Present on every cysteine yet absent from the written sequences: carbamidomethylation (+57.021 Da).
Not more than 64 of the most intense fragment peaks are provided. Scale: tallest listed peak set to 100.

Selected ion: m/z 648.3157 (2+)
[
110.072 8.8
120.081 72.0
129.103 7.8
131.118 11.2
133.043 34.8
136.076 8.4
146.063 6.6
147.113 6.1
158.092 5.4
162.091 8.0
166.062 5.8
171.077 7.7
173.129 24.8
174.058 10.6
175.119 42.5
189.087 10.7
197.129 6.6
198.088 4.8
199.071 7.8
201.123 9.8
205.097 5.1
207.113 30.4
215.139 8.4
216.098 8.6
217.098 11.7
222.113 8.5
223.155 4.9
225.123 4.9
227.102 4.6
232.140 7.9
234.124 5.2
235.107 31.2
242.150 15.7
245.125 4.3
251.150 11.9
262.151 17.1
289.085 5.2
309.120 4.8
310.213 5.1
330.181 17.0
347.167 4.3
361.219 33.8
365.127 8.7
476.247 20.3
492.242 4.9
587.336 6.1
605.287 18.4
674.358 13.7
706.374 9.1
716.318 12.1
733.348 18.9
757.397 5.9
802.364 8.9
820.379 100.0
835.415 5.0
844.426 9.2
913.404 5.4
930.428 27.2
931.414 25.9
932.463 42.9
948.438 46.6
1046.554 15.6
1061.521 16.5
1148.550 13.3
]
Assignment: FSIQSQEDVSR (99%)
Elemental formula: C54H86N16O21
Theoretical neutral mass: 1294.6153 Da
Error: +1.2 ppm
Backbone bonds with an ion: 10 of 10
Observed mass: 1294.617 Da
Residues whose order the peaks leave open: none
Explained peaks: immonium F = 120.081 | y1-NH3 = 158.092 | internal SI-CO = 173.129 | y1 = 175.119 | internal QS-H2O = 198.088 | internal SI = 201.123 | a2 = 207.113 | internal QS = 216.098 | b2-H2O = 217.098 | b2 = 235.107 | internal IQ = 242.150 | y2-NH3 = 245.125 | y2 = 262.151 | b3-H2O = 330.181 | y3 = 361.219 | b4 = 476.247 | y5 = 605.287 | y6-NH3 = 716.318 | y6 = 733.348 | b7-H2O = 802.364 | b7 = 820.379 | y8-H2O = 930.428 | y8-NH3 = 931.414 | y8 = 948.438 | y9 = 1061.521 | y10 = 1148.550

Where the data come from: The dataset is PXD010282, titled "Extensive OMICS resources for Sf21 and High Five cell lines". Organisms in this study: Spodoptera frugiperda and Trichoplusia ni. Experimental condition: strain: Sf21; material: cells; extract: tryptic peptides, high pH reversed-phase prefractionated; method: MaxQuant Andromeda peak list, HCD FTMS. Digestion protease: trypsin. Peaks come from MaxQuant's processed lists, in which most multiply charged fragments are given as 1+.